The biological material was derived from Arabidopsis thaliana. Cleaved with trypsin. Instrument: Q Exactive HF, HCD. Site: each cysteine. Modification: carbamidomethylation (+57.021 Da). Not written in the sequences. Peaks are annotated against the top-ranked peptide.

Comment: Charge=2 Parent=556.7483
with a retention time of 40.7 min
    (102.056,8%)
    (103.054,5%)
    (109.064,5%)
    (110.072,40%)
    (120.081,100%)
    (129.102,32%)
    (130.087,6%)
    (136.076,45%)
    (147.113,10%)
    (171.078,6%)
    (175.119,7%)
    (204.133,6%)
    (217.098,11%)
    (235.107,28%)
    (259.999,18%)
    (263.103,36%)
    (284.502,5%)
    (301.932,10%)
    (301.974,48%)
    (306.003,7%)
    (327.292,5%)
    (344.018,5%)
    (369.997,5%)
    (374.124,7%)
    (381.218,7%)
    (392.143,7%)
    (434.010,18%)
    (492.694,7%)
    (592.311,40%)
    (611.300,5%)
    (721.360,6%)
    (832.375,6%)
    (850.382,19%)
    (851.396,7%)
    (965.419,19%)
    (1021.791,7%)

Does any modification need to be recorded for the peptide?
Nope.

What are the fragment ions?
147.11 -> y1 +K, 381.22 -> y3 +YA, 592.31 -> y5 +PN, 721.36 -> y6 +E, 850.38 -> y7 +E, 965.42 -> y8 +D, 263.10 -> b2 +FD, 392.14 -> b3 +E, 129.10 -> y1-18, 130.09 -> y1-17, 832.38 -> y7-18, 235.11 -> a2, 102.06 -> immonium E, 120.08 -> immonium F, 136.08 -> immonium Y

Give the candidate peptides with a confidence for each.
1. FDEEPNYAK	almost certain, 99%

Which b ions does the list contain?
b2 and b3.

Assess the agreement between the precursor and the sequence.
Since the calculated m/z is 556.7484, the error works out to -0.1 ppm.

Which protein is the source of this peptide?
non-specific serine/threonine protein kinase (AT9943_LOCUS10040, A0A7G2EM74), residues 409 to 417 (other genes whose proteins hold it: 7).

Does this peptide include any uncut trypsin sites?
No missed cleavages.